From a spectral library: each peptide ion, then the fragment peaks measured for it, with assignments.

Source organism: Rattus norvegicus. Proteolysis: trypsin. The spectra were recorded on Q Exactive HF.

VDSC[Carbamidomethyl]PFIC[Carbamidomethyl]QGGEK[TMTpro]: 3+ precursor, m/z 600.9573
```text
1800.010 4
1639.875 6
1095.580 4 = y7
982.494 20 = y6
965.468 12 = y6-NH3
822.462 17 = y5
819.370 5 = b7
805.437 28 = y5-NH3
804.453 15 = y5-H2O
706.286 17 = b6
705.284 5
694.405 100 = y4
693.403 7
688.275 7 = b6-H2O
678.291 10 = a6
676.433 5
637.384 42 = y3
619.373 8 = y3-H2O
607.218 5
580.362 26 = y2
562.352 23 = y2-H2O
559.218 8 = b5
518.242 7 = C[Carbamidomethyl]PFI internal
490.248 5
462.165 11 = b4
459.224 7
451.320 87 = y1
450.317 6
444.155 10 = b4-H2O
440.283 8
427.233 5
416.160 5
405.159 13 = C[Carbamidomethyl]PF internal
388.288 9
363.097 6 = DSC[Carbamidomethyl] internal
358.212 19 = PFI internal
346.118 8 = C[Carbamidomethyl]QG internal
345.086 9 = DSC[Carbamidomethyl]-H2O internal
330.218 6
319.161 7
305.214 11 = cleaved tag
302.135 8 = b3
301.151 11
289.096 24 = C[Carbamidomethyl]Q internal
284.124 5 = b3-H2O
274.121 8 = IC[Carbamidomethyl] internal
272.070 7
248.070 7 = SC[Carbamidomethyl] internal
245.128 44 = PF internal
230.170 11
217.133 33 = PF-CO internal
215.103 23 = b2
198.087 5
187.108 10 = a2
187.071 8 = GE internal
181.061 5
178.064 28
169.097 6
161.038 5
159.076 5 = GE-CO internal
141.066 5
120.081 15 = F immonium
116.016 8
110.071 4
```
How sure: almost certain

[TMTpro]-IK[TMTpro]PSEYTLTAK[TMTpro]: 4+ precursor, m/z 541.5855
```text
2162.219 11
2006.095 16
2001.080 7
1878.972 3
1850.978 12
1840.947 5
1623.956 3 = b9-H2O
1540.922 4 = b8
1494.917 4
1427.838 51 = b7
1409.828 46 = b7-H2O
1399.844 10 = a7
1383.811 13
1326.791 53 = b6
1298.796 20 = a6
1267.703 6
1254.711 3
1251.702 4
1248.693 4
1169.666 4
1165.652 4
1163.727 100 = b5
1145.717 4 = b5-H2O
1141.670 3
1135.733 16 = a5
1034.685 17 = b4
1016.674 7 = b4-H2O
1007.607 6
1006.688 3 = a4
1002.589 6
850.600 60 = b2
736.488 6 = y4
695.480 3
693.475 3
690.464 5
668.701 4
633.388 3
623.404 43 = y3
522.357 45 = y2
521.354 3
451.320 47 = y1
450.317 3
425.302 8
418.298 9 = b1
418.241 4
388.288 6
323.225 3
314.135 3 = PSE internal
305.214 9 = cleaved tag
296.124 3 = PSE-H2O internal
247.108 3
233.180 4
230.170 7
215.139 3 = TL internal
197.128 3 = TL-H2O internal
187.144 7 = TL-CO internal
175.119 4
173.092 3 = TA internal
167.081 3
159.092 3
145.097 8 = TA-CO internal
136.076 36 = Y immonium
120.081 3
110.071 5
```
How sure: almost certain

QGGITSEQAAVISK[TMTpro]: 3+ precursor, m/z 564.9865
```text
1129.719 61
1024.505 3 = b11-H2O
974.603 8
973.599 3
972.596 3
969.586 7
968.584 3
943.448 10 = b10
925.435 12 = b10-H2O
872.410 18 = b9
855.386 10 = b9-NH3
854.399 9 = b9-H2O
843.399 3
821.542 4 = y5
801.374 24 = b8
783.362 13 = b8-H2O
765.351 2
750.505 15 = y4
690.341 9
673.315 16 = b7
655.305 15 = b7-H2O
651.436 51 = y3
638.275 3
637.294 4
622.389 2
548.337 4
544.272 3 = b6
538.352 100 = y2
526.262 6 = b6-H2O
520.342 3 = y2-H2O
517.226 3
509.234 4
508.341 3
508.251 3
491.225 3
457.240 6 = b5
451.320 41 = y1
446.188 4 = TSEQ internal
440.213 9 = b5-NH3
439.230 4 = b5-H2O
416.179 2 = SEQA internal
388.288 5
376.252 2
356.193 4 = b4
345.140 4 = SEQ internal
339.167 3 = b4-NH3
338.182 2 = b4-H2O
323.225 6
311.171 9
305.214 9 = cleaved tag
258.108 3 = EQ internal
243.109 4 = b3
240.098 3 = EQ-H2O internal
233.180 3
230.170 10
217.082 3 = SE internal
200.103 2 = QA internal
199.071 3 = SE-H2O internal
186.087 2 = b2
185.165 5
143.118 6
136.076 3
120.081 4
110.071 9
```
How sure: almost certain